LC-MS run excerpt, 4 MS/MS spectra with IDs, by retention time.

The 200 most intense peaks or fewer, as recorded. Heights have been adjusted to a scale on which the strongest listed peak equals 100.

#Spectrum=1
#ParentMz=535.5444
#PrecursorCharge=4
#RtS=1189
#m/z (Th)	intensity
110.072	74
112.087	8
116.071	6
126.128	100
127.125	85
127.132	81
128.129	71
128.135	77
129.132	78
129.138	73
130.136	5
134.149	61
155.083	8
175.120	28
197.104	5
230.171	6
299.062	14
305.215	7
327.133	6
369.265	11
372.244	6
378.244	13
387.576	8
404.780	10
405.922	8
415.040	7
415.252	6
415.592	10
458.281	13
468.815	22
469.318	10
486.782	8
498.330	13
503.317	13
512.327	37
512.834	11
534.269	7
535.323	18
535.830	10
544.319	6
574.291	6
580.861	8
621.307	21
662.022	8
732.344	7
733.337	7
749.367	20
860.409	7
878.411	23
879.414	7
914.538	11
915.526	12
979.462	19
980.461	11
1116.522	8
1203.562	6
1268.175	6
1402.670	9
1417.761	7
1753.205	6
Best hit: [TMTpro]-K[TMTpro]AQSHTEQSMVER
Assignment confidence: 99%
Close rivals: none
Chemical formula: C77[13C]14H153N23[15N]4O29S; Calculated mass: 2138.1399 Da; Bond coverage: 9 of 12
Marked peaks:
* 175.120 = y1+
* 621.307 = y5+
* 749.367 = y6+
* 878.411 = y7+
* 979.462 = y8+
* 1116.522 = y9+
* 1203.562 = y10+
* 369.265 = b1++
* 404.780 = b2++
* 468.815 = b3++
* 512.327 = b4++
* 580.861 = b5++
* 387.576 = b5+++
* 732.344 = y6-NH3+
* 860.409 = y7-H2O+
* 503.317 = b4-H2O++
* 110.072 = imm H
* 112.087 = imm R-NH3
* 305.215 = intact tag
* 126.128 = reporter ion
* 127.125 = reporter ion
* 127.132 = reporter ion
* 128.129 = reporter ion
* 128.135 = reporter ion
* 129.132 = reporter ion
* 129.138 = reporter ion
* 130.136 = reporter ion
* 134.149 = reporter ion
* 469.318 = b3++ isotope
* 512.834 = b4++ isotope
* 879.414 = y7+ isotope
* 980.461 = y8+ isotope

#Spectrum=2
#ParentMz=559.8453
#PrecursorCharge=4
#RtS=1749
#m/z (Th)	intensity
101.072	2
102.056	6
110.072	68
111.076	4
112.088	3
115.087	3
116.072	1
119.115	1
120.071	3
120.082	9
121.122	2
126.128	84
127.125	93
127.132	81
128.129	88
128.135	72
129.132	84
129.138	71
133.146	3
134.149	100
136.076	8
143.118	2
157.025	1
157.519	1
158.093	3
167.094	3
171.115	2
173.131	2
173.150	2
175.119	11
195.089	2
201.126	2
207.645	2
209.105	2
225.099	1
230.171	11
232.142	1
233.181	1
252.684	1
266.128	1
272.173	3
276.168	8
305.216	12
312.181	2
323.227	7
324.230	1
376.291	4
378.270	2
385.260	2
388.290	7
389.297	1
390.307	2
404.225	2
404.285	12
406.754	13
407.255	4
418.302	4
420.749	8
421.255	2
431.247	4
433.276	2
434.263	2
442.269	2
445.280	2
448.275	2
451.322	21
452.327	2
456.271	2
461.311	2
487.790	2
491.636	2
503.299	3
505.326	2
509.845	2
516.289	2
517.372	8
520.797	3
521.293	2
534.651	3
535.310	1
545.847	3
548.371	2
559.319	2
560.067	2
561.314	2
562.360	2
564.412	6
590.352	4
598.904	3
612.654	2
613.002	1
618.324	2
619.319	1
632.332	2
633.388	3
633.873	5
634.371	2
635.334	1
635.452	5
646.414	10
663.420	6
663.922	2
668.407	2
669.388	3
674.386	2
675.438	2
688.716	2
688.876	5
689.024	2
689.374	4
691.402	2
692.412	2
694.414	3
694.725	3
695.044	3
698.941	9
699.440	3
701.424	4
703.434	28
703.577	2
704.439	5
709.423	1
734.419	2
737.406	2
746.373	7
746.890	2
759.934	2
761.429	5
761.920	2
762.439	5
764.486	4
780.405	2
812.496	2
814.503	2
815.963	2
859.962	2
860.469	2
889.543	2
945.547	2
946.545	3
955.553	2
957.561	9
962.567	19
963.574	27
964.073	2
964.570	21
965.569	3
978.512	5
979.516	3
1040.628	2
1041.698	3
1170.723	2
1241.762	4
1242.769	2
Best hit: [TMTpro]-VLEGHAEK[TMTpro]EALK[TMTpro]
Assignment confidence: 99%
Close rivals: none
Chemical formula: C82[13C]21H173N19[15N]6O28; Calculated mass: 2235.3409 Da; Bond coverage: 11 of 11
Marked peaks:
* 451.322 = y1+
* 564.412 = y2+
* 635.452 = y3+
* 764.486 = y4+
* 598.904 = y5++
* 663.420 = y6++
* 698.941 = y7++
* 404.285 = b1+
* 517.372 = b2+
* 646.414 = b3+
* 703.434 = b4+
* 420.749 = b5++
* 456.271 = b6++
* 520.797 = b7++
* 491.636 = b8+++
* 534.651 = b9+++
* 376.291 = a1+
* 675.438 = a4+
* 266.128 = internal GHA
* 691.402 = internal EK[TMTpro]E
* 762.439 = internal AEK[TMTpro]E
* 102.056 = imm E
* 110.072 = imm H
* 305.216 = intact tag
* 126.128 = reporter ion
* 127.125 = reporter ion
* 127.132 = reporter ion
* 128.129 = reporter ion
* 128.135 = reporter ion
* 129.132 = reporter ion
* 129.138 = reporter ion
* 133.146 = reporter ion
* 134.149 = reporter ion
* 111.076 = imm H isotope
* 452.327 = y1+ isotope
* 521.293 = b7++ isotope
* 663.922 = y6++ isotope
* 699.440 = y7++ isotope
* 704.439 = b4+ isotope

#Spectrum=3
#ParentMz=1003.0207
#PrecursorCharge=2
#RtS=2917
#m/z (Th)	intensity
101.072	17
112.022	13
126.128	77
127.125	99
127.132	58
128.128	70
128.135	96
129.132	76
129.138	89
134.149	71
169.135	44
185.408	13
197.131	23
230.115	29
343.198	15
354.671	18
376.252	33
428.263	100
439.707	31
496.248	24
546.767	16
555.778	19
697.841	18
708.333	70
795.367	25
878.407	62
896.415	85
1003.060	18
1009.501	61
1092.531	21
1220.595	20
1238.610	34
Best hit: [TMTpro]-ADFEELRNMVSSFR
Assignment confidence: 90%
Close rivals: none
Chemical formula: C81[13C]7H138N22[15N]2O27S; Calculated mass: 2004.0060 Da; Bond coverage: 5 of 13
Marked peaks:
* 496.248 = y4+
* 1238.610 = y10+
* 376.252 = b1+
* 896.415 = b5+
* 1009.501 = b6+
* 708.333 = y6-H2O+
* 1092.531 = y9-NH3+
* 546.767 = y9-NH3++
* 1220.595 = y10-H2O+
* 878.407 = b5-H2O+
* 126.128 = reporter ion
* 127.125 = reporter ion
* 127.132 = reporter ion
* 128.128 = reporter ion
* 128.135 = reporter ion
* 129.132 = reporter ion
* 129.138 = reporter ion
* 134.149 = reporter ion

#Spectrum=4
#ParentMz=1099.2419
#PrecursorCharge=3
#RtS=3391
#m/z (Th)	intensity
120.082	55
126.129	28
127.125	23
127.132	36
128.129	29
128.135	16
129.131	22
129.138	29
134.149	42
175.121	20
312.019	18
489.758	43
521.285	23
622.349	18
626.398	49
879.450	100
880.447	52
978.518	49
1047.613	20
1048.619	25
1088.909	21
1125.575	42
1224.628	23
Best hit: [TMTpro]-TDTAADVFVVFTDNETFAGQVHPAVALR
Assignment confidence: 90%
Close rivals: none
Chemical formula: C142[13C]7H228N36[15N]2O46; Calculated mass: 3294.6845 Da; Bond coverage: 9 of 27
Marked peaks:
* 175.121 = y1+
* 626.398 = y6+
* 1047.613 = y10+
* 521.285 = b2+
* 622.349 = b3+
* 879.450 = b6+
* 978.518 = b7+
* 1125.575 = b8+
* 1224.628 = b9+
* 120.082 = imm F
* 126.129 = reporter ion
* 127.125 = reporter ion
* 127.132 = reporter ion
* 128.129 = reporter ion
* 128.135 = reporter ion
* 129.131 = reporter ion
* 129.138 = reporter ion
* 134.149 = reporter ion
* 880.447 = b6+ isotope
* 1048.619 = y10+ isotope

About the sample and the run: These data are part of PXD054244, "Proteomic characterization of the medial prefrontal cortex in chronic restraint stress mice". Organism: Mus musculus. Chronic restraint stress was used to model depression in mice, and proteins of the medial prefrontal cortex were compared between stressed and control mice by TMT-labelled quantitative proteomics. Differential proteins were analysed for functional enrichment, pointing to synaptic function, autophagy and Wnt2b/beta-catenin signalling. Sample details: material: medial prefrontal cortex. Proteins were proteolysed with trypsin. Source instrument: Orbitrap Fusion Lumos.